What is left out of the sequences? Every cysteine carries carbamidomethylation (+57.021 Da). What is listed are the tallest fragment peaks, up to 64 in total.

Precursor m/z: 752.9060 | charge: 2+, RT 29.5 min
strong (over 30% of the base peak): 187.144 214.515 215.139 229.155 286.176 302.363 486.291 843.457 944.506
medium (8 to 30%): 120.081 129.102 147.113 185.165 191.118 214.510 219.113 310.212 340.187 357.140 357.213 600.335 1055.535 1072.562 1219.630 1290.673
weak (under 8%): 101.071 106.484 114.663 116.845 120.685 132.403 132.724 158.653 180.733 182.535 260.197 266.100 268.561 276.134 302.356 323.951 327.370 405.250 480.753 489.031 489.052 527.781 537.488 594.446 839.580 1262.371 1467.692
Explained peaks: 101.071 Q immonium | 120.081 F immonium | 129.102 y1-H2O | 147.113 y1 | 187.144 a2 | 191.118 internal AF-CO | 215.139 b2 | 219.113 internal AF | 260.197 y2 | 276.134 internal FQ | 286.176 b3 | 340.187 internal PEI | 486.291 y4 | 527.781 y10-H2O 2+ | 600.335 y5 | 843.457 y8 | 944.506 y9 | 1055.535 y10-NH3 | 1072.562 y10 | 1219.630 y11 | 1290.673 y12
Ranked matches:
1) TIAFQTGSVNPEIK: very strong, 99%
PTMs: none; Monoisotopic mass: 1503.7933 Da; Error: +2.7 ppm; Matched intensity: 59%; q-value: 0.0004; Precursor neutral mass: 1503.797 Da; Stretches of unproven order: T1-I2, G7-V9, P11-E12

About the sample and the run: This sample is of Legionella pneumophila origin. The peptides result from digestion with trypsin. Peptides were fragmented with HCD and the spectra were recorded on Q Exactive.